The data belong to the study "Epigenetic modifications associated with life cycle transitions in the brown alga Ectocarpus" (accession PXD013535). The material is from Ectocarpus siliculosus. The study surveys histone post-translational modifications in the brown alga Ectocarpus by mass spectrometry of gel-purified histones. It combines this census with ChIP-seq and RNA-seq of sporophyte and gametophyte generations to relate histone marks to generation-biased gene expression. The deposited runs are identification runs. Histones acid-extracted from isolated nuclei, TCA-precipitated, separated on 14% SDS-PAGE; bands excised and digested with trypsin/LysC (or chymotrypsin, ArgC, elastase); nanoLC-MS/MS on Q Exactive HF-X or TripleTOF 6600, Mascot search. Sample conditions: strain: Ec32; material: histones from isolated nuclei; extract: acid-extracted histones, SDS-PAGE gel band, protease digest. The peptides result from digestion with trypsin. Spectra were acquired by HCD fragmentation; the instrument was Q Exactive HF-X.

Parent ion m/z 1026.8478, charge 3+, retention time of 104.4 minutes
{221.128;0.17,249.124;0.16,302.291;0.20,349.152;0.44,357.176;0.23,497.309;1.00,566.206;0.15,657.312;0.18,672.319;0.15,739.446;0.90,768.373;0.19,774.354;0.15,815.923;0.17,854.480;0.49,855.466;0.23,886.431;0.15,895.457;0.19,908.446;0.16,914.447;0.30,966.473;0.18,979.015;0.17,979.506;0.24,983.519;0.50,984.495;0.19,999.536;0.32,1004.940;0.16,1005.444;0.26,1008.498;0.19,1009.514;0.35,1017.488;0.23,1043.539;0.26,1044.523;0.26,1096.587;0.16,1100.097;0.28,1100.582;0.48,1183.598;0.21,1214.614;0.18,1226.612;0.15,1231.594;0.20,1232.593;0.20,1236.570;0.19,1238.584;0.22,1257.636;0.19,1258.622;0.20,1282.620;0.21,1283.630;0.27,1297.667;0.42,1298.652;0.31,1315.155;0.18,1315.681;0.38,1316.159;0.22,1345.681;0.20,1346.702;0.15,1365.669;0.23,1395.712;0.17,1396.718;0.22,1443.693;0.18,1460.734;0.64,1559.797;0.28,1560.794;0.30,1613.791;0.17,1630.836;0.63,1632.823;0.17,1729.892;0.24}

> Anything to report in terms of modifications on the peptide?
Yes, deamidation on N21.

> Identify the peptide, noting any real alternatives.
SNFTDSDLLENLVAVYNSIEN(deam)NKPPGVK
Est. probability: 90%
Other contenders: SNFTDSDLLENLVAVYNSIENN(deam)KPPGVK 10%
These differ only in where the modification sits.

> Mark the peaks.
221.128 int FT-CO; 249.124 int FT; 349.152 b_3; 357.176 int LEN; 497.309 y_5; 739.446 y_7; 815.923 y_15(2+); 854.480 y_8; 966.473 y_9-NH3; 979.015 y_18(2+); 983.519 y_9; 1043.539 y_19(2+); 1096.587 y_10; 1100.097 y_20(2+); 1257.636 y_23(2+); 1282.620 b_23-H2O(2+); 1297.667 y_12; 1315.155 y_24(2+); 1365.669 y_25(2+); 1443.693 y_13-NH3; 1460.734 y_13; 1559.797 y_14; 1560.794 y_14+i; 1613.791 y_15-NH3; 1630.836 y_15; 1729.892 y_16

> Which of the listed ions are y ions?
y5, y7, y8, y9, y10, y12, y13, y14, y15, y16, y18, y19, y20, y23, y24 and y25.

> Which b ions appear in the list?
b3.

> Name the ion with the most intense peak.
The ion y_5 gives the peak at m/z 497.309; it corresponds to the last 5 residues (PPGVK), charge 1+.